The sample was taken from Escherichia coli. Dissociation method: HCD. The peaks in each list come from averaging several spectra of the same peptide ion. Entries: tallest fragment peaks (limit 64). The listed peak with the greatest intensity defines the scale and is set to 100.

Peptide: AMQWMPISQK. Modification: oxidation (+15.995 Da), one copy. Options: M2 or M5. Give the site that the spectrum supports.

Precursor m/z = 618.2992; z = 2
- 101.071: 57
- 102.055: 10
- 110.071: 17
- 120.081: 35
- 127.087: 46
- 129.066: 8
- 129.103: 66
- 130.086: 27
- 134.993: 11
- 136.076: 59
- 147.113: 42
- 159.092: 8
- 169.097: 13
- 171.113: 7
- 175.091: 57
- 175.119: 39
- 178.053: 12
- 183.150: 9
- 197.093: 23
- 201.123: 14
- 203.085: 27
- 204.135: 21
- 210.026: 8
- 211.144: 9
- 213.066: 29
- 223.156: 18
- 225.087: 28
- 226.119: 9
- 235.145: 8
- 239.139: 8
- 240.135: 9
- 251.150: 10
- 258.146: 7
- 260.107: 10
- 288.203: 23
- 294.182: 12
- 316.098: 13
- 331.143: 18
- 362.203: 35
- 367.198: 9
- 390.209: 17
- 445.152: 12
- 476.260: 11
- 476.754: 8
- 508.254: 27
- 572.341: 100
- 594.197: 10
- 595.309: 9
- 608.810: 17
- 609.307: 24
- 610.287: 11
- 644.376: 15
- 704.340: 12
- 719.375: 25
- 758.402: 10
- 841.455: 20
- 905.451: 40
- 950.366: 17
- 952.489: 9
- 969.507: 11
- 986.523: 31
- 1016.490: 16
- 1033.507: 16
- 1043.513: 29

On the basis of b2 at 203.085, y6 at 719.375 and y7 at 905.451, the site that fits is M5, not M2. AMQWM[Oxidation]PISQK, with M5 as the site.

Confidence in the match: 99%
Fragment assignments: 572.341 [y5], 129.103 [y1-H2O], 175.091 [a2], 101.071 [Q immonium], 147.113 [y1], 905.451 [y7], 362.203 [y3], 203.085 [b2], 508.254 [y8-H2O²⁺], 130.086 [y1-NH3], 719.375 [y6], 841.455 [y7-CH4SO], 331.143 [b3], 1016.490 [y8-NH3], 1033.507 [y8], 969.507 [y8-CH4SO], 159.092 [W immonium], 258.146 [y2-NH3]